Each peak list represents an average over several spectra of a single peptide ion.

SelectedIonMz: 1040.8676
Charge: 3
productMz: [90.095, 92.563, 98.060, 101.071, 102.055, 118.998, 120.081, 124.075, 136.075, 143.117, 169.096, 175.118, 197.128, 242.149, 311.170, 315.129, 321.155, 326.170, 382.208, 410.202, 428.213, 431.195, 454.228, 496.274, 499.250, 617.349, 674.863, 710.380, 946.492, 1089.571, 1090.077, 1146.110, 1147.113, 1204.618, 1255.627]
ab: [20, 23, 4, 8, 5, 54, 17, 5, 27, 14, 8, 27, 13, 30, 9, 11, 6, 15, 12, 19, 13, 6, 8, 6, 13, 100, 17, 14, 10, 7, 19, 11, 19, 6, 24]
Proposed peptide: AGLADAICDLVSTGATLEAN(deam)GLREVEVIYR
Certainty: fairly confident
PTMs: deamidation on N20 | Formula: C134H222N36O47S | Matched intensity: 51%
Peaks accounted for:
101.071 a2
102.055 immonium E
136.075 immonium Y
175.118 y1
242.149 b3
321.155 y2-NH3
410.202 b5-H2O
428.213 b5
431.195 int(CDLV)
499.250 b6
617.349 y10 2+
674.863 y11 2+
710.380 y12 2+
1089.571 y20 2+
1146.110 y21 2+

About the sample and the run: Sample from Escherichia coli. Spectra were acquired by HCD fragmentation.